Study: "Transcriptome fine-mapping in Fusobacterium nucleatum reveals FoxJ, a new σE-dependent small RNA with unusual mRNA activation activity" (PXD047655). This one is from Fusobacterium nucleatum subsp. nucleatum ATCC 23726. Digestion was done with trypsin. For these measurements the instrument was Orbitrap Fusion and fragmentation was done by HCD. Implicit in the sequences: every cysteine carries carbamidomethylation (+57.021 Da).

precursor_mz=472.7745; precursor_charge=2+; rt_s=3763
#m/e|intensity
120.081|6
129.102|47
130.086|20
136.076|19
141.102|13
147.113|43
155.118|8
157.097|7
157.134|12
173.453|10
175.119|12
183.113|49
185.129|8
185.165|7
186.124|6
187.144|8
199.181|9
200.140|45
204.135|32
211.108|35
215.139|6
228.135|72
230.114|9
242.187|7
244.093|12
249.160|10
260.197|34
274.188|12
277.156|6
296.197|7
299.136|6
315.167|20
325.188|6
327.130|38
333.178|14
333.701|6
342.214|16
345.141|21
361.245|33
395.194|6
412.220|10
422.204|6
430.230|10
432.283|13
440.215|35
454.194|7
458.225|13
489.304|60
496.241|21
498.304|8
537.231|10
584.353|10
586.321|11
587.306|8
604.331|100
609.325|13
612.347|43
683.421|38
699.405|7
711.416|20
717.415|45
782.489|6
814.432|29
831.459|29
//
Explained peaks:
y(1) +K	147.113
y(2) +L	260.197
y(3) +T	361.245
y(4) +A	432.283
y(5) +G	489.304
y(6) +N(deam)	604.331
y(7) +L	717.415
y(8) +N	831.459
b(2) +IN	228.135
y(1)-H2O	129.102
y(1)-NH3	130.086
y(2)-H2O	242.187
y(6)-H2O	586.321
y(6)-NH3	587.306
y(7)-H2O	699.405
y(8)-NH3	814.432
b(2)-NH3	211.108
b(5)-NH3	496.241
a(2)	200.140
int(TL-CO)	187.144
int(TL)	215.139
int(GAT)	230.114
int(N(deam)GA)	244.093
int(N(deam)GAT)	345.141
Likeliest peptide: INLN(deam)GATLK
Chance of being right: 99%
Runners-up: none
PTMs: deamidation on N4; Chemical formula: C41H73N11O14; Calculated monoisotopic mass: 943.5338 Da; Mass error: +0.6 ppm; Share of listed intensity explained: 55%; From protein: Autotransporter beta-domain protein (HMPREF0397_0697, D5RBW2); Position in protein: 893-901; Order not fixed by the main ion series: none